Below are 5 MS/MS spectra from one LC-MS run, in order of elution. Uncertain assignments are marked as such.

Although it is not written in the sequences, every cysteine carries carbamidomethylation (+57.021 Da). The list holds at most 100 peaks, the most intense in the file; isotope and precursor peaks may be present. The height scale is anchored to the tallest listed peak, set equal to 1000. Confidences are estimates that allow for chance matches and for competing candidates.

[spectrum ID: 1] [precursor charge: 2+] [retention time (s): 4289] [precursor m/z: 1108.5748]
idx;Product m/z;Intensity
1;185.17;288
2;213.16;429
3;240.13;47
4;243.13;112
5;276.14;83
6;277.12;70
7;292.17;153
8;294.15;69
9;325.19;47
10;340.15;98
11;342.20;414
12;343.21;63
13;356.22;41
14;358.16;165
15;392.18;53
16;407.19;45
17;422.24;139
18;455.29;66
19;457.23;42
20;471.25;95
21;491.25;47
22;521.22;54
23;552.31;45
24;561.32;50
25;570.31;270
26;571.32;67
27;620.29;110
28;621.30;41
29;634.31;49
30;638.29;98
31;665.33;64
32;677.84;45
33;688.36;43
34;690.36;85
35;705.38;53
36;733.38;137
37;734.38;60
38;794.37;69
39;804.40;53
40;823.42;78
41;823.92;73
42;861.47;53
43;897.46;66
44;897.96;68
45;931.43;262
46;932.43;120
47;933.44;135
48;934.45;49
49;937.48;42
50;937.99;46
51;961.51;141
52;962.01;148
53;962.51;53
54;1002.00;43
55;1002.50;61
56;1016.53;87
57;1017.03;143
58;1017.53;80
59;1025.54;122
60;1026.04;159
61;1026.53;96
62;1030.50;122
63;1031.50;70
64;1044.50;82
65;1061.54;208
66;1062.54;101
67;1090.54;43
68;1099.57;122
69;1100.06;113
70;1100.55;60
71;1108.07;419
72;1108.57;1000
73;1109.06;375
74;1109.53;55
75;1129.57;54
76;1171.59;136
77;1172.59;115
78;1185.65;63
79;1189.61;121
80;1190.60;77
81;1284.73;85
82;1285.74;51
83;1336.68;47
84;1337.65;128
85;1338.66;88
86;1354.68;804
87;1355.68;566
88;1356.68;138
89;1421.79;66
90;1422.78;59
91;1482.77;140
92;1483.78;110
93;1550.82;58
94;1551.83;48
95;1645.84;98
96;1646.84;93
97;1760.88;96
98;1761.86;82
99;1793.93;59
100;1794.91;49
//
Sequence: VLELDYKPQVVHENEKQF with an M+1 precursor, probability 0.99
Interpreted peaks: 1108.57 [precursor^2+ 13C], 1354.68 [y11], 1355.68 [y11 13C], 213.16 [b2], 1108.07 [precursor^2+], 342.20 [b3], 1109.06 [precursor^2+ 13C2], 185.17 [a2], 570.31 [b5], 931.43 [y7], 358.16 [int(ELD)], 1026.04 [b17^2+ 13C], 292.17 [int(YK)], 962.01 [b16^2+ 13C], 1017.03 [b17-17^2+], 961.51 [b16^2+], 1482.77 [y12], 422.24 [y3], 1356.68 [y11 13C2], 733.38 [b6], 933.44 [y7 13C2], 1337.65 [y11-17], 1030.50 [y8], 1099.57 [precursor-17^2+], 1025.54 [b17^2+], 932.43 [y7 13C], 243.13 [int(LE)], 1483.78 [y12 13C], 1645.84 [y13], 340.15 [int(ELD-18)], 1026.53 [b17^2+ 13C2], 1760.88 [y14], 471.25 [int(LELD)], 1646.84 [y13 13C], 1338.66 [y11-17 13C], 1016.53 [b17-18^2+], 690.36 [int(PQVVHE)], 1284.73 [b11], 276.14 [y2-18], 1017.53 [b17-17^2+ 13C], 823.42 [y13^2+], 823.92 [y13^2+ 13C], 1031.50 [y8 13C], 277.12 [y2-17], 294.15 [y2], 794.37 [y6], 897.96 [b15^2+ 13C], 571.32 [b5 13C], 897.46 [b15^2+], 1421.79 [b12], 455.29 [b4], 665.33 [y5], 1185.65 [b10], 343.21 [b3 13C], 1002.50 [y16^2+ 13C], 734.38 [b6 13C], 1422.78 [b12 13C], 1793.93 [b15], 1550.82 [b13], 521.22 [int(ELDY)], 1129.57 [y9], 705.38 [a6], 861.47 [b7], 962.51 [b16^2+ 13C2], 392.18 [int(LDY)], 1285.74 [b11 13C], 561.32 [int(PQVVH)], 934.45 [y7 13C3], 1551.83 [b13 13C], 1336.68 [y11-18], 325.19 [int(PQV)], 937.99 [y15^2+ 13C], 407.19 [int(DYK)], 552.31 [b5-18], 677.84 [y11^2+], 1002.00 [y16^2+], 937.48 [y15^2+], 356.22 [int(LEL)]

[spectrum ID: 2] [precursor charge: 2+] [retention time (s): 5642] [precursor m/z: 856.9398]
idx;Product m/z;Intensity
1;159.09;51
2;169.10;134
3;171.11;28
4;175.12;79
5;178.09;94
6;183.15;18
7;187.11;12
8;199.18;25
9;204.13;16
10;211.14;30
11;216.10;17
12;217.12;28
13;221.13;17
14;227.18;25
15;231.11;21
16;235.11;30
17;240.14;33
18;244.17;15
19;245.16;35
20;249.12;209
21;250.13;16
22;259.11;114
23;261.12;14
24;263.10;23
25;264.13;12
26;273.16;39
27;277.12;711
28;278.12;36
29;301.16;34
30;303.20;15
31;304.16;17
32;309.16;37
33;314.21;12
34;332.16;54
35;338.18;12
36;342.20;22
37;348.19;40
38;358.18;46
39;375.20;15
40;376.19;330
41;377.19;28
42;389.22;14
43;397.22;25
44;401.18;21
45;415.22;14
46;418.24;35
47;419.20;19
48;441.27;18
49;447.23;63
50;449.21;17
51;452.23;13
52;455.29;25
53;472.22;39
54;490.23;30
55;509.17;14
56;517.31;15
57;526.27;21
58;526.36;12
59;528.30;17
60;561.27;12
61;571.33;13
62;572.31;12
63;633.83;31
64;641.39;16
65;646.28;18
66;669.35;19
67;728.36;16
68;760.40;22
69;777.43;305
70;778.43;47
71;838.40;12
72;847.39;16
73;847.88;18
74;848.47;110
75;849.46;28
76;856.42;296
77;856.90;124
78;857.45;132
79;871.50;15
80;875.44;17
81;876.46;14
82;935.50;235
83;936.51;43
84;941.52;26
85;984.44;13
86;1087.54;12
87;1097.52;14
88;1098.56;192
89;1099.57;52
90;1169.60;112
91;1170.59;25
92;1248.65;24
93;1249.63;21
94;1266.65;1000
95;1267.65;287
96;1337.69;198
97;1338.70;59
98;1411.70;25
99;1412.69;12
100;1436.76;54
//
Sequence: [Acetyl]-YAVAPAYSAPYVTAAR, probability 0.70
Interpreted peaks: 1266.65 [y12], 277.12 [b2], 376.19 [b3], 777.43 [y7], 1267.65 [y12 13C], 935.50 [y9], 249.12 [a2], 1337.69 [y13], 1098.56 [y10], 169.10 [int(AP)], 259.11 [b2-18], 1169.60 [y11], 848.47 [y8], 178.09 [a1], 175.12 [y1], 447.23 [b4], 1338.70 [y13 13C], 1436.76 [y14], 332.16 [int(PAY)], 1099.57 [y10 13C], 778.43 [y7 13C], 358.18 [b3-18], 936.51 [y9 13C], 348.19 [a3], 278.12 [b2 13C], 418.24 [y4], 240.14 [int(APA)], 633.83 [y12^2+], 235.11 [int(AY)], 490.23 [int(PAYSA)], 171.11 [int(AV)], 377.19 [b3 13C], 1248.65 [y12-18], 760.40 [y7-17], 526.27 [b5-18], 1249.63 [y12-17], 669.35 [y13^2+], 419.20 [int(PAYS)], 250.13 [a2 13C], 517.31 [y5], 261.12 [int(PY)]

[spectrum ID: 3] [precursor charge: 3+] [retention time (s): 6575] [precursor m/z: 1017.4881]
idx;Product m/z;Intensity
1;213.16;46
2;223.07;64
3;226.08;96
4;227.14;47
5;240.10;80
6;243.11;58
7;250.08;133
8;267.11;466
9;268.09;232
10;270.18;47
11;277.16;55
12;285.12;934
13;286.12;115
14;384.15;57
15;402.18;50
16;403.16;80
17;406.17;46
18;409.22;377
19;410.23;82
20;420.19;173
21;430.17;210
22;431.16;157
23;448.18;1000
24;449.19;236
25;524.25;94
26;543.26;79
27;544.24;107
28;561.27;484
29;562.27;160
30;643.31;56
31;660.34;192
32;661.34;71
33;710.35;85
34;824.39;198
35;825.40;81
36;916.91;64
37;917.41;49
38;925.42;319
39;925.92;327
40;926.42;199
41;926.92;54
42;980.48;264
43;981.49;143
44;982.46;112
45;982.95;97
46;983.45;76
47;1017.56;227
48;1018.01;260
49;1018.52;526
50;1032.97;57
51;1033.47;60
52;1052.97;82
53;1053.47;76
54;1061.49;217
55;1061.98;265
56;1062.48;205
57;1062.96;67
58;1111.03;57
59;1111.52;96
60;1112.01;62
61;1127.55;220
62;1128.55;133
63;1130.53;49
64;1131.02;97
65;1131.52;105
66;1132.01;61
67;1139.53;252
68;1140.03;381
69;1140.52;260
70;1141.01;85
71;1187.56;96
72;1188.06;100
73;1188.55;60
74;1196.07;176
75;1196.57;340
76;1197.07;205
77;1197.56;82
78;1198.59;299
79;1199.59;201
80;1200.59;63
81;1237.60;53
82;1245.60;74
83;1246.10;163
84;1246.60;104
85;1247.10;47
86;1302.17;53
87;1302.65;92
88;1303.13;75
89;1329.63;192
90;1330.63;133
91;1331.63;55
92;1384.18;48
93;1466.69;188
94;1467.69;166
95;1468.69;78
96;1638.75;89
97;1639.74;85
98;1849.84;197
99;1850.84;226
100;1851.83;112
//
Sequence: [Acetyl]-NQYLVLGVGTNPNGDHMAFGVNSVDSFR, probability 0.65
Interpreted peaks: 448.18 [b3], 285.12 [b2], 561.27 [b4], 267.11 [b2-18], 1140.03 [y22^2+ 13C], 409.22 [y3], 1196.57 [y23^2+ 13C], 925.92 [y17^2+ 13C], 925.42 [y17^2+], 1198.59 [y11], 1061.98 [y20^2+ 13C], 980.48 [y9], 1140.52 [y22^2+ 13C2], 1139.53 [y22^2+], 449.19 [b3 13C], 268.09 [b2-17], 1850.84 [y17 13C], 1127.55 [y10], 1061.49 [y20^2+], 430.17 [b3-18], 1062.48 [y20^2+ 13C2], 1197.07 [y23^2+ 13C2], 1199.59 [y11 13C], 926.42 [y17^2+ 13C2], 824.39 [y7], 1849.84 [y17], 1329.63 [y12], 660.34 [b5], 1466.69 [y13], 1196.07 [y23^2+], 420.19 [a3], 1467.69 [y13 13C], 1246.10 [y24^2+ 13C], 562.27 [b4 13C], 431.16 [b3-17], 981.49 [y9 13C], 1128.55 [y10 13C], 1330.63 [y12 13C], 286.12 [b2 13C], 1851.83 [y17 13C2], 544.24 [b4-17], 1131.52 [y22-17^2+ 13C], 1246.60 [y24^2+ 13C2], 1188.06 [y23-17^2+ 13C], 1131.02 [y22-17^2+], 1187.56 [y23-17^2+], 524.25 [y4], 1638.75 [y15], 710.35 [y6], 1639.74 [y15 13C], 1052.97 [y20-17^2+], 1197.56 [y23^2+ 13C3], 410.23 [y3 13C], 825.40 [y7 13C], 543.26 [b4-18], 1468.69 [y13 13C2], 1053.47 [y20-17^2+ 13C], 1245.60 [y24^2+], 661.34 [b5 13C], 916.91 [y17-17^2+], 1200.59 [y11 13C2], 1033.47 [y19^2+ 13C], 1188.55 [y23-17^2+ 13C2], 1032.97 [y19^2+], 643.31 [b5-17], 277.16 [int(YL)], 1331.63 [y12 13C2], 926.92 [y17^2+ 13C3], 917.41 [y17-17^2+ 13C], 1247.10 [y24^2+ 13C3], 270.18 [int(VLG)], 213.16 [int(LV)]

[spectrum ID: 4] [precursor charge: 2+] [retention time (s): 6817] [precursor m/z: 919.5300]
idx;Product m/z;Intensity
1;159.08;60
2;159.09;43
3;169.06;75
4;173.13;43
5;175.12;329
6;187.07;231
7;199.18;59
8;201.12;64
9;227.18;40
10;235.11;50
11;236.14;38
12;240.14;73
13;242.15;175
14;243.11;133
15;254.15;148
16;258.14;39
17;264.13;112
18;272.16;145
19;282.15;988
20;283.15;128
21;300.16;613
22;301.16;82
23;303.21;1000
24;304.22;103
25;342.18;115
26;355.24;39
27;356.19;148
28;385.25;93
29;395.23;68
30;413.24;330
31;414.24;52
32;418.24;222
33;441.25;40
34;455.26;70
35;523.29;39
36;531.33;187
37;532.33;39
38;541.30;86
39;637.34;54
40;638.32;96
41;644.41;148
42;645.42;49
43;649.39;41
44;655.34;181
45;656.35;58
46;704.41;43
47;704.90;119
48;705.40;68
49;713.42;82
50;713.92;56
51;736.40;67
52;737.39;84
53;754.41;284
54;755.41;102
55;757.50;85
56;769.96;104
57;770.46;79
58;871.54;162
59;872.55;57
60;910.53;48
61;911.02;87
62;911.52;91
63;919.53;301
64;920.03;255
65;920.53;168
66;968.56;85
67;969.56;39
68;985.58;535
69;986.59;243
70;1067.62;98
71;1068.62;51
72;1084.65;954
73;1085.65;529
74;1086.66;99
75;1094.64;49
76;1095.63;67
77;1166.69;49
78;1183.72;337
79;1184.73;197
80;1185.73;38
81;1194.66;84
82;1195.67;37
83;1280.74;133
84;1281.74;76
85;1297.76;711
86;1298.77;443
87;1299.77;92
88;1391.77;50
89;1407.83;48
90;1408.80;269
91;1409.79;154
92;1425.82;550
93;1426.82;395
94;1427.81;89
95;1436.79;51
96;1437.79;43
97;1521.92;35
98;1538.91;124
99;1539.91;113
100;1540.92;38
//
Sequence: [Acetyl]-GSIIQNVVNNLIIDKR, probability 0.55
Interpreted peaks: 303.21 [y2], 282.15 [b3-18], 1084.65 [y9], 1297.76 [y11], 300.16 [b3], 1425.82 [y12], 985.58 [y8], 1085.65 [y9 13C], 1298.77 [y11 13C], 1426.82 [y12 13C], 1183.72 [y10], 413.24 [b4], 175.12 [y1], 919.53 [precursor^2+], 754.41 [b7], 1408.80 [y12-17], 920.03 [precursor^2+ 13C], 986.59 [y8 13C], 187.07 [b2], 418.24 [y3], 1184.73 [y10 13C], 531.33 [y4], 655.34 [b6], 242.15 [int(IQ)], 920.53 [precursor^2+ 13C2], 871.54 [y7], 644.41 [y5], 356.19 [int(IQN)], 272.16 [a3], 243.11 [int(QN)], 1280.74 [y11-17], 283.15 [b3-18 13C], 1538.91 [y13], 704.90 [y12-17^2+], 342.18 [int(QNV)], 1539.91 [y13 13C], 769.96 [y13^2+], 304.22 [y2 13C], 755.41 [b7 13C], 1086.66 [y9 13C2], 1067.62 [y9-17], 638.32 [b6-17], 385.25 [a4], 1299.77 [y11 13C2], 911.52 [precursor-17^2+ 13C], 911.02 [precursor-17^2+], 541.30 [b5], 757.50 [y6], 968.56 [y8-17], 737.39 [b7-17], 1194.66 [b11], 713.42 [y12^2+], 301.16 [b3 13C], 770.46 [y13^2+ 13C], 1281.74 [y11-17 13C], 169.06 [b2-18], 455.26 [int(IQNV)], 395.23 [b4-18], 705.40 [y12-17^2+ 13C], 736.40 [b7-18], 201.12 [int(SI)], 159.08 [a2], 199.18 [int(II-28)], 872.55 [y7 13C], 713.92 [y12^2+ 13C], 637.34 [b6-18], 414.24 [b4 13C], 1068.62 [y9-17 13C], 645.42 [y5 13C], 1166.69 [y10-17], 910.53 [precursor-18^2+], 704.41 [y12-18^2+], 173.13 [int(SI-28)], 649.39 [y11^2+], 441.25 [int(QNVV)], 227.18 [int(II)], 532.33 [y4 13C], 969.56 [y8-17 13C], 523.29 [b5-18], 355.24 [int(IIQ)], 1185.73 [y10 13C2], 1540.92 [y13 13C2]

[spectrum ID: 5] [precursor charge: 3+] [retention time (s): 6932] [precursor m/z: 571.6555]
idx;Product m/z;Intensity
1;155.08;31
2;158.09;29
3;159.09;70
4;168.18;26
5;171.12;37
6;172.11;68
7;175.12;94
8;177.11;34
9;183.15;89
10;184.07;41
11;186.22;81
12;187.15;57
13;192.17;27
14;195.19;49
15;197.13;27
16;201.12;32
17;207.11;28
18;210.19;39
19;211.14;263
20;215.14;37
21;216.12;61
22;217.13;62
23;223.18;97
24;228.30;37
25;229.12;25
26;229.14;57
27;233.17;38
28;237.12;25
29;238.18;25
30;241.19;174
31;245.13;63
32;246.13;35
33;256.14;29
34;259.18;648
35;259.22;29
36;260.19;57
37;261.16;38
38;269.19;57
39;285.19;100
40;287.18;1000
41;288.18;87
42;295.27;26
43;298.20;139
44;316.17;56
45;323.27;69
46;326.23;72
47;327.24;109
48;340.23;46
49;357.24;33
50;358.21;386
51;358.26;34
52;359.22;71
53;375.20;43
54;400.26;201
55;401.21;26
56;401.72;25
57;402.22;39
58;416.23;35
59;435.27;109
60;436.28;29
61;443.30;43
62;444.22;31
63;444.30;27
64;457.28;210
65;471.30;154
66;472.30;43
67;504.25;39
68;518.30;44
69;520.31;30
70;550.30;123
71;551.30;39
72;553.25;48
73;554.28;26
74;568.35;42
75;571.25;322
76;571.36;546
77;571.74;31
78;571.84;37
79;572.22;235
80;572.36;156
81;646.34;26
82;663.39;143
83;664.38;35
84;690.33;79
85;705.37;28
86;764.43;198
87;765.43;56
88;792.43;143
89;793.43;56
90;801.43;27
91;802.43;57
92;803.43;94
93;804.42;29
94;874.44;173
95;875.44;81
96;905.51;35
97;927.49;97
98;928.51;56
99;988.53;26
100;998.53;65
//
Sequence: [Delta:H(2)C(2)]-IAFLPFAYTLDLFR, probability 0.90
Interpreted peaks: 358.21 [b3], 211.14 [b2], 764.43 [y6], 471.30 [b4], 663.39 [y5], 550.30 [y4], 435.27 [y3], 927.49 [y7], 175.12 [y1], 183.15 [a2], 359.22 [b3 13C], 998.53 [y8], 316.17 [int(PFA)], 765.43 [y6 13C], 443.30 [a4], 472.30 [b4 13C], 568.35 [b5], 551.30 [y4 13C], 158.09 [y1-17], 444.30 [a4 13C]

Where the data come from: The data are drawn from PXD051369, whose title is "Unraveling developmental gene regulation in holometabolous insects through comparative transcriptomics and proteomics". Sample: Bombyx mori. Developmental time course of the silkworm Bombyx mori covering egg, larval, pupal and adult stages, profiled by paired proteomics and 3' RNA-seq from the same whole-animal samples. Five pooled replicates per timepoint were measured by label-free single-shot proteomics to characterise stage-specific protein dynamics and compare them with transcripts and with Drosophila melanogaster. The sample: material: whole animal; time: pupa, day 3 post-pupation; stage: pupa. Proteins were cut into peptides with trypsin. Data were collected with HCD fragmentation on Orbitrap Exploris 480.